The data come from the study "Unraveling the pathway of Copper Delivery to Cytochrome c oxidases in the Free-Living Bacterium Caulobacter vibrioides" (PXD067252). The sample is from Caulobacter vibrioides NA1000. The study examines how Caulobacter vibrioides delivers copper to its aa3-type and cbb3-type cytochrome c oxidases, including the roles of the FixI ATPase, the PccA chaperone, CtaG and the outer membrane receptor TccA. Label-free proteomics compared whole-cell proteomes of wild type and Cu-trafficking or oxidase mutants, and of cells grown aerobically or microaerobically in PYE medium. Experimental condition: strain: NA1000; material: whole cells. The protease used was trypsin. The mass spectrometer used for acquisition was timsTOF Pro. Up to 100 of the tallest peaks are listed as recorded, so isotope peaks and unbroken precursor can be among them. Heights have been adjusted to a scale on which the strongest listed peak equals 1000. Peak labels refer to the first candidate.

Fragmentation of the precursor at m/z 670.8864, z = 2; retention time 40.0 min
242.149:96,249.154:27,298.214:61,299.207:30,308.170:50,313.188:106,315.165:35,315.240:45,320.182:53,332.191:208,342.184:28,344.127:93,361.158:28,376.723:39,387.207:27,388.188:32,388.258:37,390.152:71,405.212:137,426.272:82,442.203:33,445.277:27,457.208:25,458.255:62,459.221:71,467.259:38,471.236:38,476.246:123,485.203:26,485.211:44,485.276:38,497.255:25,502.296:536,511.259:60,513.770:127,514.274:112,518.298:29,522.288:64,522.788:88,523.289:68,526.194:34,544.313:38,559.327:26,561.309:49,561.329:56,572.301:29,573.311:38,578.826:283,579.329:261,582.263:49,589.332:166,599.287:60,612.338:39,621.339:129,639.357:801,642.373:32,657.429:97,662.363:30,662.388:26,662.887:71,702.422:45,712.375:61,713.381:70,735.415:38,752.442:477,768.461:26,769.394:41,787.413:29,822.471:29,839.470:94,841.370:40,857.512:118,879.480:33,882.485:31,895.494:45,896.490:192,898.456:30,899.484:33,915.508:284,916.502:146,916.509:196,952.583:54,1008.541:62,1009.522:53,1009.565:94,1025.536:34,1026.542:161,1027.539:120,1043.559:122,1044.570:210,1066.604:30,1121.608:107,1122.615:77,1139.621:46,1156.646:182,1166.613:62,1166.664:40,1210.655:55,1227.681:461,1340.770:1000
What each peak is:
- y(3)+ +GQK, 332.19
- y(4)+ +I, 445.28
- y(5)+ +G, 502.30
- y(6)+ +H, 639.36
- y(6)++, 320.18
- y(7)+ +I, 752.44
- y(7)++, 376.72
- y(8)+ +Y, 915.51
- y(8)++, 458.26
- y(9)+ +Q, 1043.56
- y(9)++, 522.29
- y(10)+ +L, 1156.65
- y(10)++, 578.83
- y(11)+ +A, 1227.68
- b(3)+ +IAL, 298.21
- b(4)+ +Q, 426.27
- b(5)+ +Y, 589.33
- b(6)+ +I, 702.42
- b(7)+ +H, 839.47
- b(8)+ +G, 896.49
- b(9)+ +I, 1009.57
- b(10)+ +G, 1066.60
- y(3)-NH3+, 315.17
- y(5)-NH3+, 485.28
- y(7)-NH3+, 735.42
- y(9)-NH3+, 1026.54
- y(9)-NH3++, 513.77
- y(10)-NH3+, 1139.62
- y(11)-NH3+, 1210.66
- b(5)-NH3+, 572.30
- b(8)-NH3+, 879.48
- precursor-NH3++, 662.36
- precursor+, 1340.77
- LQ internal, 242.15
- IHG internal, 308.17
- ALQ internal, 313.19
- LQY internal, 405.21
- YIHG internal, 471.24
- ALQY internal, 476.25
- LQYI internal, 518.30
- y(9)-NH3++ iso1, 514.27
- y(10)++ iso1, 579.33
- y(8)+ iso1, 916.51
- y(9)-NH3+ iso1, 1027.54
Best match: IALQYIHGIGQK, probability 0.99
Mods: none
Chemical formula: C62H101N17O16
Theoretical neutral mass: 1339.7612 Da
Error: -2.2 ppm
Species: Caulobacter vibrioides
Cleavage: one end was not made by the enzyme